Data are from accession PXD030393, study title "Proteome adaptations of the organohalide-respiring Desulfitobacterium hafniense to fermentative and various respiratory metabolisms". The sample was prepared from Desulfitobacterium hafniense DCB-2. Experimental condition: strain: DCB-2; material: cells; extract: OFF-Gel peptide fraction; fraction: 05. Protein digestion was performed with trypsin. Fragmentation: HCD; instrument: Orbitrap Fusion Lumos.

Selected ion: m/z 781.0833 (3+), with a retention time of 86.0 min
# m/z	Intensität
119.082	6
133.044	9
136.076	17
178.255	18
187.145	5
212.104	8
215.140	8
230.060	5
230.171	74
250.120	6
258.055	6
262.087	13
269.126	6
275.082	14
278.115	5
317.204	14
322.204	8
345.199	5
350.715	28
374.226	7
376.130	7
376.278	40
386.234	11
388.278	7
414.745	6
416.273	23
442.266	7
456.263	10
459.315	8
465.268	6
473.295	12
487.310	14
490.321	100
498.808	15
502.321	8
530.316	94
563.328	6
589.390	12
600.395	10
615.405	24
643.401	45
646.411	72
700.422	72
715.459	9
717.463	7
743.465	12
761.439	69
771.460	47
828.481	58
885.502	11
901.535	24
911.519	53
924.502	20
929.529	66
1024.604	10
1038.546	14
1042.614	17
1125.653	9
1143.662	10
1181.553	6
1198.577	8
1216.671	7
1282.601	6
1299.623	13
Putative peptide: (tmt)-SVNIGAGTITC(cam)NYDGVNK(tmt)
Probability correct: 99%
Modified residues: a TMT 6/10/11-plex tag on the N-terminus, carbamidomethylation on C11 and a TMT 6/10/11-plex tag on K18 | Molecular formula: C94[13C]8H167N25[15N]2O33S | Mass error: +5.6 ppm | Bonds covered: 17 of 17 | Organism: Desulfitobacterium hafniense | Observed mass: 2340.228 Da
Peak identities: 133.044 [C(cam) immonium], 136.076 [Y immonium], 187.145 [int. TI-CO], 215.140 [int. TI], 230.171 [intact tag], 250.120 [int. NY-CO], 262.087 [int. TC(cam)], 275.082 [int. C(cam)N], 278.115 [int. NY], 317.204 [b1], 376.130 [int. TC(cam)N], 376.278 [y1], 388.278 [a2], 416.273 [b2], 473.295 [y2-NH3], 490.321 [y2], 502.321 [a3], 530.316 [b3], 589.390 [y3], 615.405 [a4], 643.401 [b4], 646.411 [y4], 700.422 [b5], 743.465 [a6], 761.439 [y5], 771.460 [b6], 828.481 [b7], 901.535 [a8], 911.519 [b8-H2O], 924.502 [y6], 929.529 [b8], 1024.604 [b9-H2O], 1038.546 [y7], 1042.614 [b9], 1125.653 [b10-H2O], 1143.662 [b10], 1181.553 [y8-NH3], 1198.577 [y8], 1282.601 [y9-NH3], 1299.623 [y9]